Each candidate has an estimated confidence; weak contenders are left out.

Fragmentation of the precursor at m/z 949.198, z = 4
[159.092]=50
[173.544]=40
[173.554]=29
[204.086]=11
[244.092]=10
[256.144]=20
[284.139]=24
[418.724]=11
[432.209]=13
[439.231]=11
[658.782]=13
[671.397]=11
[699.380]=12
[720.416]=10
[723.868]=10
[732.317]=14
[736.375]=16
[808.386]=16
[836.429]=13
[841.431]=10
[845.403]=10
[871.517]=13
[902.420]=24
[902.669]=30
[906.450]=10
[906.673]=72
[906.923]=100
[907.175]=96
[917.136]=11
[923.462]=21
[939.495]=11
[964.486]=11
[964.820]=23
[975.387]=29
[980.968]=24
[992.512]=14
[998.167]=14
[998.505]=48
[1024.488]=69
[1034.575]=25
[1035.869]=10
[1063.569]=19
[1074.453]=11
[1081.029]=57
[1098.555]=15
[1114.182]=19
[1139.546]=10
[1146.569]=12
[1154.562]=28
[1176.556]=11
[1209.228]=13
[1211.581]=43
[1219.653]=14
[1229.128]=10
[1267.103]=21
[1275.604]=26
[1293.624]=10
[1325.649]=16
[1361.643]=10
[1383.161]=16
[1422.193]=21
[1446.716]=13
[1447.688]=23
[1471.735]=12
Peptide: GLPWSC[+57.0215]SIEDVQNFLSDC[+57.0215]TIHDGVAGVHFIYTR
Chance of being right: 90%
Mods: carbamidomethylation on C6 and carbamidomethylation on C18
Monoisotopic mass: 3792.7665 Da
Backbone bonds with an ion: 15 of 32
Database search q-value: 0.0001
Species: Mus musculus
Fragment assignments:
[159.092]=50 imm W
[173.544]=40 n/a
[173.554]=29 n/a
[204.086]=11 n/a
[244.092]=10 n/a
[256.144]=20 n/a
[284.139]=24 n/a
[418.724]=11 y6^2
[432.209]=13 n/a
[439.231]=11 y3
[658.782]=13 n/a
[671.397]=11 n/a
[699.380]=12 y5
[720.416]=10 n/a
[723.868]=10 n/a
[732.317]=14 n/a
[736.375]=16 y13^2
[808.386]=16 n/a
[836.429]=13 y6
[841.431]=10 n/a
[845.403]=10 n/a
[871.517]=13 n/a
[902.420]=24 n/a
[902.669]=30 n/a
[906.450]=10 n/a
[906.673]=72 y31^4
[906.923]=100 y31^4 13C
[907.175]=96 y31^4 13C2
[917.136]=11 n/a
[923.462]=21 y16^2
[939.495]=11 n/a
[964.486]=11 n/a
[964.820]=23 n/a
[975.387]=29 n/a
[980.968]=24 y17^2
[992.512]=14 n/a
[998.167]=14 n/a
[998.505]=48 n/a
[1024.488]=69 y18^2
[1034.575]=25 n/a
[1035.869]=10 n/a
[1063.569]=19 y9
[1074.453]=11 n/a
[1081.029]=57 y19^2
[1098.555]=15 n/a
[1114.182]=19 y29^3
[1139.546]=10 n/a
[1146.569]=12 n/a
[1154.562]=28 y20^2
[1176.556]=11 n/a
[1209.228]=13 n/a
[1211.581]=43 y21^2
[1219.653]=14 y11
[1229.128]=10 n/a
[1267.103]=21 y22-NH3^2
[1275.604]=26 y22^2
[1293.624]=10 n/a
[1325.649]=16 n/a
[1361.643]=10 n/a
[1383.161]=16 n/a
[1422.193]=21 n/a
[1446.716]=13 n/a
[1447.688]=23 n/a
[1471.735]=12 y13

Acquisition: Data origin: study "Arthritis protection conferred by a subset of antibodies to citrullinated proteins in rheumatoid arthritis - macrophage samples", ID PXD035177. Sample source (organism): Mus musculus. Experimental condition: material: macrophage protein extract; treatment: LPS stimulation overnight; dose: 500 ng/ml LPS; extract: immunoprecipitation with biotinylated monoclonal antibody. Digestion enzyme: trypsin. Recorded with HCD fragmentation (instrument: Orbitrap Fusion Lumos).